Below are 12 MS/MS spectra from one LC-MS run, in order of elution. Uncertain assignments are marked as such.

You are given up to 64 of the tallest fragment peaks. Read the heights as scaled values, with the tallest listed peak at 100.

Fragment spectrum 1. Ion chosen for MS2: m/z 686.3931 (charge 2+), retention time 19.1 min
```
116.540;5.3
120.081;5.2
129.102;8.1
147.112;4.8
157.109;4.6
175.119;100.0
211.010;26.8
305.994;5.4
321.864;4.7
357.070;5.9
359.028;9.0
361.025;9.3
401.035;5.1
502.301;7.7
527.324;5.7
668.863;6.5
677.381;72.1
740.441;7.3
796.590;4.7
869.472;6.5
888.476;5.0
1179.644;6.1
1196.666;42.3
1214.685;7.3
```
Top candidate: RVVQKEEVLDR at M+1 (99%)
PTMs: none
Share of listed intensity explained: 71%
Source protein: Ribonuclease Y (rny, Q18BJ3)
Species: Clostridioides difficile
Measured neutral mass: 1370.772 Da (M+1 peak)
Order not fixed by the main ion series: V2-Q4, K5-E6, V8-D10
Peak labels:
y_1	175.119
y_4	502.301
y_7	888.476
y_10	1214.685
b_6	740.441
b_7	869.472
b_10	1196.666
y_1-H2O	157.109
b_10-NH3	1179.644
p-NH3++	677.381

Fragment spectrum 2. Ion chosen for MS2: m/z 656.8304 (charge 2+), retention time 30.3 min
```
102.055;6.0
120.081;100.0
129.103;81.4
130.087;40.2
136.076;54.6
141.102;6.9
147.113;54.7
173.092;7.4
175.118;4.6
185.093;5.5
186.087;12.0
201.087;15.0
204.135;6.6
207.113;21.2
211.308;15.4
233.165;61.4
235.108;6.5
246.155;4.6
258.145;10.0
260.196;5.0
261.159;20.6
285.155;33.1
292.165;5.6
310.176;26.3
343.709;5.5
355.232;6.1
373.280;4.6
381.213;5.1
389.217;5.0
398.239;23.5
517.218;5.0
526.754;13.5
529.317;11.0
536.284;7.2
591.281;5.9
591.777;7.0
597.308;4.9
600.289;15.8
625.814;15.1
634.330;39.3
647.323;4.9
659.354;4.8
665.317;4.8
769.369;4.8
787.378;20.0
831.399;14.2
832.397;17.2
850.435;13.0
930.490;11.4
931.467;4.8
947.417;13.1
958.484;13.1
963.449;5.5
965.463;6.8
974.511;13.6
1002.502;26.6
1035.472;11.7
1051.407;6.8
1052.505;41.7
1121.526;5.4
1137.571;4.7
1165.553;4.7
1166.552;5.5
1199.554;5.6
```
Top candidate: IFSDK[+57.0215]EFNQK (75%)
Measured neutral mass: 1311.646 Da
Peak labels:
y_1	147.113
y_3	389.217
y_4	536.284
y_5	665.317
y_6	850.435
y_7	965.463
y_8	1052.505
y_8++	526.754
y_9	1199.554
y_9++	600.289
b_2	261.159
b_9	1166.552
y_1-H2O	129.103
y_1-NH3	130.087
y_2-NH3	258.145
y_5-H2O	647.323
y_8-NH3	1035.472
y_9-H2O++	591.281
y_9-NH3++	591.777
a_2	233.165
internal FS-CO	207.113
internal FS	235.108
immonium E	102.055
immonium F	120.081

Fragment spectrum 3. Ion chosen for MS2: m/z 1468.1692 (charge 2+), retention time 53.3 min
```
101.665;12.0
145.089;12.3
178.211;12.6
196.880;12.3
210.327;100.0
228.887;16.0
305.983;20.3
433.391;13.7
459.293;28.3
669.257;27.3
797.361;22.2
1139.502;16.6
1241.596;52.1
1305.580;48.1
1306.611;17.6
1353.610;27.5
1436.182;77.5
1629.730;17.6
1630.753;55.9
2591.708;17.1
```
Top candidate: WSEEHKDVQVDIYPENM[+15.9949]TEENVVK at M+1 (85%)
PTMs: oxidation on M17
Share of listed intensity explained: 39%
Measured neutral mass: 2934.324 Da (M+1 peak)
Order not fixed by the main ion series: W1-H5, D7-Q9, V10-D11, I12-Y13, P14-E20, N21-K24
Peak labels:
y_4	459.293
y_11	1305.580
b_5	669.257
b_6	797.361
b_9	1139.502
b_11	1353.610
b_13	1629.730
y_11-CH4SO	1241.596

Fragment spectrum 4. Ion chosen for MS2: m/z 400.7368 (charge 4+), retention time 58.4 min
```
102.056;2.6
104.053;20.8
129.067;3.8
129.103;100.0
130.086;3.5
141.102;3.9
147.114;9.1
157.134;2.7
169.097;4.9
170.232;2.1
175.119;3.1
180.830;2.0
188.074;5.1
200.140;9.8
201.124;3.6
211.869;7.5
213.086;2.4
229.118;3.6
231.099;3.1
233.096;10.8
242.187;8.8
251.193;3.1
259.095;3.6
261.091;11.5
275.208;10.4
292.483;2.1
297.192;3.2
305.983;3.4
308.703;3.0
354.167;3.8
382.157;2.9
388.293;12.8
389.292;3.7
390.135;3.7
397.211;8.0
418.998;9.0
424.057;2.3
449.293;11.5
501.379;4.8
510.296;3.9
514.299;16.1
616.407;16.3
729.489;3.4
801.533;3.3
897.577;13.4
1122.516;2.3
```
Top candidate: MEELAKPAIDILKK at M+1 (99%)
PTMs: none
Share of listed intensity explained: 68%
Source protein: Valine--tRNA ligase (valS, Q180A1)
Species: Clostridioides difficile
Measured neutral mass: 1598.918 Da (M+1 peak)
Order not fixed by the main ion series: M1-E2, L4-K6, P7-A8
Peak labels:
y_1	147.114
y_2	275.208
y_3	388.293
y_4	501.379
y_4++	251.193
y_5	616.407
y_5++	308.703
y_6	729.489
y_8	897.577
y_8++	449.293
b_2	261.091
b_3	390.135
y_1-H2O	129.103
y_1-NH3	130.086
a_2	233.096
internal AKP	297.192
internal PAID	397.211
internal PAIDI	510.296
immonium E	102.056
immonium M	104.053

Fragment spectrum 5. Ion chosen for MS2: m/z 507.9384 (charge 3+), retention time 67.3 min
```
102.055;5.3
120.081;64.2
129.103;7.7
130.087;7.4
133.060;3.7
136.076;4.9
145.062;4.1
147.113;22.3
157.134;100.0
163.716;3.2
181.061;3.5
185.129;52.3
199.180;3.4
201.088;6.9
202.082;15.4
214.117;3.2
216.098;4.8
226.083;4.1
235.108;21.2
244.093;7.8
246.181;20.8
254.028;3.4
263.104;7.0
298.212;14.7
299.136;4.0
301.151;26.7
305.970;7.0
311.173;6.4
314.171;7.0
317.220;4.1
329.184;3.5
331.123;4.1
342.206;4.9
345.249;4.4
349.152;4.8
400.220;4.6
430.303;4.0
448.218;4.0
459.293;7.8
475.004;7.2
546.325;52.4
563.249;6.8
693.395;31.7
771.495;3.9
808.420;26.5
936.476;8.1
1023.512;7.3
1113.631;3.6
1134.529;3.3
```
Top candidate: AILAESGADFSNVVK at M+1 (99%)
PTMs: none
Share of listed intensity explained: 87%
Source protein: Translation inhibitor endoribonuclease (CD630_25130, Q182K0)
Species: Clostridioides difficile
Measured neutral mass: 1520.793 Da (M+1 peak)
Order not fixed by the main ion series: A1-I2, A4-E5, G7-A8
Peak labels:
y_1	147.113
y_2	246.181
y_3	345.249
y_4	459.293
y_5	546.325
y_6	693.395
y_7	808.420
y_9	936.476
y_10	1023.512
b_2	185.129
b_3	298.212
y_1-H2O	129.103
y_1-NH3	130.087
a_2	157.134
internal SG	145.062
internal AE	201.088
internal SN	202.082
internal NV	214.117
internal SGA	216.098
internal FS	235.108
internal GAD	244.093
internal DF	263.104
internal SNV	301.151
internal LAE	314.171
internal SGAD	331.123
internal FSN	349.152
internal SNVV	400.220
internal FSNV	448.218
immonium E	102.055
immonium F	120.081

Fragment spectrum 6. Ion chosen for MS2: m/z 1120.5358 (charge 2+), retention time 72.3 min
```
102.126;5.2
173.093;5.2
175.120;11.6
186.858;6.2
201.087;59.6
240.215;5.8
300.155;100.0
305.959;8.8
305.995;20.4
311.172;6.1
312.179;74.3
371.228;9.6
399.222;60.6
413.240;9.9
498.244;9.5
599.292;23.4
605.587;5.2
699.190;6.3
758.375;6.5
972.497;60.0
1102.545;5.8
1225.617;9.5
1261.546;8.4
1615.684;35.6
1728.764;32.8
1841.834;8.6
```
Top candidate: AEVVILN[-17.0265]GAEC[+57.0215]EPYLTADHR (70%)
Measured neutral mass: 2239.057 Da
Peak labels:
y_1	175.120
y_2	312.179
y_4	498.244
y_5	599.292
y_8	972.497
y_10	1261.546
y_14	1615.684
y_15	1728.764
y_16	1841.834
b_2	201.087
b_3	300.155
b_4	399.222
a_2	173.093
a_4	371.228

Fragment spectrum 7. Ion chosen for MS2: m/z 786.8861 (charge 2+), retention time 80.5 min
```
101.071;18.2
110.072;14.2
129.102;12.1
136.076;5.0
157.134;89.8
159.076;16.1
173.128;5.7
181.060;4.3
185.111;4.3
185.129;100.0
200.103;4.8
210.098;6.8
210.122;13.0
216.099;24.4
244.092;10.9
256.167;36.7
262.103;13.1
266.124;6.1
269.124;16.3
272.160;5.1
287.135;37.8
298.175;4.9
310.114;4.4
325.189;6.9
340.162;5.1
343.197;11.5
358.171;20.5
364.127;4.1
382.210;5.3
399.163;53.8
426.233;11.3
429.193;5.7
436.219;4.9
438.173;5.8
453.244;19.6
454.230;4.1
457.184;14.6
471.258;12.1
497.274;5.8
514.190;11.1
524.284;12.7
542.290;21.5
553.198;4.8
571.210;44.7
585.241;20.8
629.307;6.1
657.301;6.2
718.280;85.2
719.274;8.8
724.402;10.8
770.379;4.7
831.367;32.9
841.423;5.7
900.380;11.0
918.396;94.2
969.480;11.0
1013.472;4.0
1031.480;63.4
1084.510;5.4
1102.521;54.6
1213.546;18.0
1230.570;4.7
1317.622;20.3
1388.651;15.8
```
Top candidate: ALASQALSIFGDHQD (99%)
PTMs: none
Share of listed intensity explained: 87%
Source protein: Pyruvate:ferredoxin oxidoreductase (pfo, Q183B6)
Species: Clostridioides difficile
Measured neutral mass: 1571.758 Da
Peptide ends: one end was not made by the enzyme
Order not fixed by the main ion series: A1-L2, Q14-D15
Peak labels:
y_2	262.103
y_3	399.163
y_4	514.190
y_5	571.210
y_6	718.280
y_7	831.367
y_8	918.396
y_9	1031.480
y_10	1102.521
y_11	1230.570
y_12	1317.622
y_13	1388.651
b_2	185.129
b_3	256.167
b_4	343.197
b_5	471.258
b_6	542.290
y_2-H2O	244.092
y_5-H2O	553.198
y_8-H2O	900.380
y_9-H2O	1013.472
y_10-H2O	1084.510
y_11-NH3	1213.546
b_4-H2O	325.189
b_5-H2O	453.244
b_5-NH3	454.230
b_6-H2O	524.284
b_8-H2O	724.402
a_2	157.134
internal AS	159.076
internal QA	200.103
internal SQ	216.099
internal HQ	266.124
internal ASQ-H2O	269.124
internal LAS	272.160
internal ASQ	287.135
internal GDH	310.114
internal ASQA	358.171
internal GDHQ	438.173
internal FGDH	457.184
immonium Q	101.071
immonium H	110.072

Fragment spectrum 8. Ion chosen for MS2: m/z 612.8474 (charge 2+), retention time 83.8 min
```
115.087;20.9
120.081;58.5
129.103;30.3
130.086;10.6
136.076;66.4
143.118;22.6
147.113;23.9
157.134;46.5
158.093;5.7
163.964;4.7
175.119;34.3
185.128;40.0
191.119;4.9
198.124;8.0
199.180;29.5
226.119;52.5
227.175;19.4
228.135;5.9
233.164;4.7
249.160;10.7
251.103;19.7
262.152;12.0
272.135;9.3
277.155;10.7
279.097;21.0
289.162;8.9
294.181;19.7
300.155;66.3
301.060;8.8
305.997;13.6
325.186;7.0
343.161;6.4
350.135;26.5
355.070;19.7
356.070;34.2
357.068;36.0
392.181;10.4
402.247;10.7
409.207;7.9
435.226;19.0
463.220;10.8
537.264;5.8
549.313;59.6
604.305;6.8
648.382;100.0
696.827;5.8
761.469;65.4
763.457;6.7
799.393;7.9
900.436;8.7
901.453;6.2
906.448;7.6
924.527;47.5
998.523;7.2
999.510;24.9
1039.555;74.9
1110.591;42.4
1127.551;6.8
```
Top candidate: IADYLVFINR at M+1 (99%)
PTMs: none
Share of listed intensity explained: 64%
Source protein: ABC-type transport system, multidrug-family ATP-binding protein (CD630_10500, Q18AP8)
Species: Clostridioides difficile
Measured neutral mass: 1223.680 Da (M+1 peak)
Order not fixed by the main ion series: none
Peak labels:
y_1	175.119
y_2	289.162
y_3	402.247
y_4	549.313
y_5	648.382
y_6	761.469
y_7	924.527
y_8	1039.555
y_9	1110.591
b_2	185.128
b_3	300.155
b_4	463.220
y_1-NH3	158.093
y_2-NH3	272.135
a_2	157.134
a_4	435.226
internal IN	228.135
internal YL-CO	249.160
internal DY-CO	251.103
internal YL	277.155
internal DY	279.097
internal ADY	350.135
internal DYL	392.181
immonium F	120.081
immonium Y	136.076

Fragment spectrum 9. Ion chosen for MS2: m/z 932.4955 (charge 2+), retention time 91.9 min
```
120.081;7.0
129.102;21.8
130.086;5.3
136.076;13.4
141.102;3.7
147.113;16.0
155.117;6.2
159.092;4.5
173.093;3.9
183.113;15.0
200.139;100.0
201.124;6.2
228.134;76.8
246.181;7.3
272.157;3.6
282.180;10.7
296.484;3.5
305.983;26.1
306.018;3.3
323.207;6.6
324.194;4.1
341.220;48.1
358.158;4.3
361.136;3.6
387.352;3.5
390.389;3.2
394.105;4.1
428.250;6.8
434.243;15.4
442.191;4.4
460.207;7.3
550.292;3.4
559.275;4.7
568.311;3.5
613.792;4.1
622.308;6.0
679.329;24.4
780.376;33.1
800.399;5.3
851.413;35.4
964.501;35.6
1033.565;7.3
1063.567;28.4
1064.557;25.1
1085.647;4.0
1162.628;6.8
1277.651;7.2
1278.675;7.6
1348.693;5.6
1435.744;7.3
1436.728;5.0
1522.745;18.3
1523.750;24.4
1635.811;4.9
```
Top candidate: NLISSADVVIATGGMGMVK at M+1 (99%)
PTMs: none
Share of listed intensity explained: 77%
Source protein: Succinate-semialdehyde dehydrogenase (NAD(P)+) (sucD, Q185L7)
Species: Clostridioides difficile
Measured neutral mass: 1862.976 Da (M+1 peak)
Order not fixed by the main ion series: N1-L2, G14-M15, G16-M17
Peak labels:
y_1	147.113
y_2	246.181
y_4	434.243
y_6	622.308
y_7	679.329
y_8	780.376
y_9	851.413
y_10	964.501
y_11	1063.567
y_12	1162.628
y_13	1277.651
y_14	1348.693
y_15	1435.744
y_16	1522.745
b_2	228.134
b_3	341.220
b_4	428.250
b_8	800.399
y_1-H2O	129.102
y_1-NH3	130.086
b_3-H2O	323.207
b_3-NH3	324.194
b_6-H2O	568.311
a_2	200.139
internal AT	173.093
internal IS-H2O	183.113
internal IS	201.124
internal SSAD	361.136
y_16 isotope	1523.750

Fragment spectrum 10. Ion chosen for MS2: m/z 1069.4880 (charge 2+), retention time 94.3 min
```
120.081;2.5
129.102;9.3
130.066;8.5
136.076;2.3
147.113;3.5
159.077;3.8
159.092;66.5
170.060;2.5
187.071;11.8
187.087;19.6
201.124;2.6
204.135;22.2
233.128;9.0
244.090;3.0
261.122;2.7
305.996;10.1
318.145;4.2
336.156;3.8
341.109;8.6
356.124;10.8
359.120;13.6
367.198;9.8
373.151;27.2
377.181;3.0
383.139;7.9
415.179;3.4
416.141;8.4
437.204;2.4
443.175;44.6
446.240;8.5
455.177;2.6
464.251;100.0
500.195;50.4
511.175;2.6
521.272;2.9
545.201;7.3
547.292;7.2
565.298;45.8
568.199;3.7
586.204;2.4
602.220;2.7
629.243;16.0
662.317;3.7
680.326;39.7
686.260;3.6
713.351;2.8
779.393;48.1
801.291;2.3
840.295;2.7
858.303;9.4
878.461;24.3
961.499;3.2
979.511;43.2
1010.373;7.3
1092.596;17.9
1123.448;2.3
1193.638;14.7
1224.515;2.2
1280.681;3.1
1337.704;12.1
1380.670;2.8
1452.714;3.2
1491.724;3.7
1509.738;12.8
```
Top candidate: C[+39.9949]IWGEGDGSTLTVVDTPYGK (70%)
Measured neutral mass: 2136.961 Da
Peak labels:
y_1	147.113
y_2	204.135
y_3	367.198
y_4	464.251
y_5	565.298
y_6	680.326
y_7	779.393
y_8	878.461
y_9	979.511
y_10	1092.596
y_11	1193.638
y_12	1280.681
y_13	1337.704
y_14	1452.714
y_15	1509.738
b_3	443.175
b_4	500.195
b_5	629.243
b_6	686.260
b_7	801.291
b_8	858.303
y_1-H2O	129.102
y_4-H2O	446.240
y_5-H2O	547.292
y_6-H2O	662.317
y_9-H2O	961.499
y_15-H2O	1491.724
b_8-H2O	840.295
a_3	415.179
internal GE-CO	159.077
internal GE	187.071
internal TV	201.124
internal PY-CO	233.128
internal PY	261.122
internal PYG	318.145
internal GEGD	359.120
internal WGE	373.151
immonium Y	136.076
immonium W	159.092

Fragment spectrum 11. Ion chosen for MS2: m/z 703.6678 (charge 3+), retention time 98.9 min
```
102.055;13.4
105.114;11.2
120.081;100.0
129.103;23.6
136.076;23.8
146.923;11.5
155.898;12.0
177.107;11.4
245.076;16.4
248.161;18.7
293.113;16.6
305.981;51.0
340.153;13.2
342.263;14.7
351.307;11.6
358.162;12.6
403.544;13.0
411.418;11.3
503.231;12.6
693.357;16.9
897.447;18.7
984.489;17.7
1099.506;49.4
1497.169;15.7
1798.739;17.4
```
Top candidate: EDLVYEFIDSGFC[+57.0215]SVVTK at M+1 (90%)
PTMs: carbamidomethylation on C13
Share of listed intensity explained: 64%
Source protein: ATP-binding protein (CD630_14170, Q18BT6)
Species: Clostridioides difficile
Measured neutral mass: 2107.982 Da (M+1 peak)
Order not fixed by the main ion series: E1-D2, V4-I8, G11-F12, C13-V16, T17-K18
Peak labels:
y_2	248.161
y_6	693.357
y_8	897.447
y_9	984.489
y_10	1099.506
b_2	245.076
b_3	358.162
y_1-H2O	129.103
b_3-H2O	340.153
a_1	102.055
internal YE	293.113
immonium F	120.081
immonium Y	136.076

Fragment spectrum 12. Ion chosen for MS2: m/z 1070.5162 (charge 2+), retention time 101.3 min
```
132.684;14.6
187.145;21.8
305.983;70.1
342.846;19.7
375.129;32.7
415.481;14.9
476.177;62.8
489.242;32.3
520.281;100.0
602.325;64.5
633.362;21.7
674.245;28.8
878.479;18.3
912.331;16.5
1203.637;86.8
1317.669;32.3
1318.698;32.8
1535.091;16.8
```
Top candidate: YN[+0.9840]NTSEINPLDYILGQER (45%); YNNTSEINPLDYILGQER at M+1 (30%); YNN[+0.9840]TSEINPLDYILGQER (15%)
The 1 Da shift has two readings: isotope or deamidation.
Source protein: endopeptidase La (CD630_05640, Q189A7)
Species: Clostridioides difficile
Measured neutral mass: 2139.018 Da
Peak labels (top candidate):
y_4	489.242
y_5	602.325
y_7	878.479
y_10	1203.637
y_11	1317.669
b_3-H2O	375.129
b_4-H2O	476.177

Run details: Organism(s): Clostridioides difficile 630. Sample conditions: strain: 630; material: spores; extract: total spore proteins, urea 8 M. Proteolytic enzyme: trypsin. Fragmentation was carried out by HCD, with Q Exactive HF as the instrument.